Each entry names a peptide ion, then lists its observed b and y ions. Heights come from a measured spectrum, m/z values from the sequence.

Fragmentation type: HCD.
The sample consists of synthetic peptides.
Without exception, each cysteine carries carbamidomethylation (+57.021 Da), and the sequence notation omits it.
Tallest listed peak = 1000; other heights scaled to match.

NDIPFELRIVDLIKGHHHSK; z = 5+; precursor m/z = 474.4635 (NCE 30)
147.113 ... 373 (y(1)), 230.077 ... 1000 (b(2)), 234.145 ... 308 (y(2)), 343.161 ... 406 (b(3))
351.675 ... 241 (y(6)^2+), 371.204 ... 241 (y(3)), 415.723 ... 321 (y(7)^2+), 528.807 ... 343 (y(9)^2+)
551.662 ... 376 (y(14)^3+), 594.676 ... 561 (y(15)^3+), 643.699 ... 1000 (y(16)^3+), 676.050 ... 551 (y(17)^3+)
702.343 ... 408 (y(6)), 830.438 ... 253 (y(7))

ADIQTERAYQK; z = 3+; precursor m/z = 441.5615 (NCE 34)
147.113 ... 697 (y(1)), 187.071 ... 702 (b(2)), 275.171 ... 163 (y(2)), 300.155 ... 54 (b(3))
333.190 ... 61 (y(5)^2+), 397.711 ... 66 (y(6)^2+), 407.706 ... 19 (b(7)^2+), 438.235 ... 115 (y(3))
448.235 ... 707 (y(7)^2+), 509.272 ... 102 (y(4)), 512.265 ... 1000 (y(8)^2+), 568.807 ... 630 (y(9)^2+)
626.320 ... 411 (y(10)^2+), 665.373 ... 143 (y(5)), 794.416 ... 195 (y(6)), 814.405 ... 73 (b(7))
885.442 ... 8 (b(8)), 895.463 ... 889 (y(7)), 1023.522 ... 405 (y(8))

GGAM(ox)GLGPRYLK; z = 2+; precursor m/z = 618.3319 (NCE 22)
147.113 ... 634 (y(1)), 186.087 ... 133 (b(3)), 260.197 ... 170 (y(2)), 333.123 ... 303 (b(4))
390.144 ... 111 (b(5)), 423.260 ... 119 (y(3)), 488.737 ... 156 (b(10)^2+), 503.228 ... 379 (b(6))
525.792 ... 521 (y(9)^2+), 545.279 ... 485 (b(11)^2+), 560.250 ... 134 (b(7)), 561.310 ... 353 (y(10)^2+)
589.821 ... 189 (y(11)^2+), 676.414 ... 339 (y(5)), 733.436 ... 1000 (y(6)), 813.404 ... 95 (b(9))
846.520 ... 149 (y(7)), 903.541 ... 411 (y(8)), 976.467 ... 145 (b(10)), 1050.576 ... 26 (y(9))
1089.551 ... 596 (b(11))

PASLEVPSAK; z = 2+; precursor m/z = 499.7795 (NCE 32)
147.113 ... 150 (y(1)), 169.097 ... 579 (b(2)), 218.150 ... 76 (y(2)), 256.129 ... 330 (b(3))
305.182 ... 36 (y(3)), 315.676 ... 19 (y(6)^2+), 369.213 ... 76 (b(4)), 402.235 ... 1000 (y(4))
498.256 ... 146 (b(5)), 501.303 ... 237 (y(5)), 597.324 ... 88 (b(6)), 630.346 ... 285 (y(6))
743.430 ... 153 (y(7)), 830.462 ... 773 (y(8)), 901.499 ... 450 (y(9))

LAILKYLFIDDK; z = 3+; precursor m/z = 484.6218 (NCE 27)
147.113 ... 152 (y(1)), 185.128 ... 334 (b(2)), 262.140 ... 275 (y(2)), 298.213 ... 93 (b(3))
319.163 ... 56 (y(5)^2+), 377.167 ... 160 (y(3)), 490.251 ... 249 (y(4)), 521.284 ... 258 (y(8)^2+)
577.826 ... 286 (y(9)^2+), 634.368 ... 527 (y(10)^2+), 637.319 ... 351 (y(5)), 669.887 ... 1000 (y(11)^2+)
702.455 ... 124 (b(6)), 750.403 ... 144 (y(6)), 815.539 ... 76 (b(7)), 913.467 ... 400 (y(7))
962.607 ... 31 (b(8)), 1041.562 ... 176 (y(8)), 1154.646 ... 36 (y(9))